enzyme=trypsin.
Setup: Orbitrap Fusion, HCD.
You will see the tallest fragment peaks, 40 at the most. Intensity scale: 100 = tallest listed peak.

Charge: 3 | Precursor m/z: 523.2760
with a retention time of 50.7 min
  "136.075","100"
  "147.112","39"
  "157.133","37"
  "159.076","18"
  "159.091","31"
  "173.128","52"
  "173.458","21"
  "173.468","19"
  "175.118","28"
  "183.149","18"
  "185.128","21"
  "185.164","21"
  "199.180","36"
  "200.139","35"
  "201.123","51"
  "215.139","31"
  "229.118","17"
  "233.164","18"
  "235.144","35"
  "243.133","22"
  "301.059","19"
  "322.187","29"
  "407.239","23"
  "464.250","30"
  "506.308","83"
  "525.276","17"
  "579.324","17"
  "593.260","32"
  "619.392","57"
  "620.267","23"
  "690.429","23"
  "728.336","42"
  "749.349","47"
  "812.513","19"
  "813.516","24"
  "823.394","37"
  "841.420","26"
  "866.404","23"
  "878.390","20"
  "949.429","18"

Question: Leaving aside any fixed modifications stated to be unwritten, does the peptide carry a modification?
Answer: No, there is none to report.

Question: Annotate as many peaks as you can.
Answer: y(1) at 147.112, y(5) at 593.260, y(7) at 749.349, y(8) at 878.390, y(9) at 949.429, b(4) at 407.239, b(5) at 506.308, b(6) at 619.392, b(7) at 690.429

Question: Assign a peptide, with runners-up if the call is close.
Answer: HGIVVLAEGVMDAEK
Confidence in the match: high

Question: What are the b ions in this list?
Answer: b4, b5, b6 and b7.

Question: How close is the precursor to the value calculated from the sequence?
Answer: Theoretical m/z 523.2765; mass error -0.9 ppm.

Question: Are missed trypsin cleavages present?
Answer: None present.

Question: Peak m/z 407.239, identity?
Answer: The signal at m/z 407.239 is annotated b(4): the first 4 residues (HGIV), charge 1+.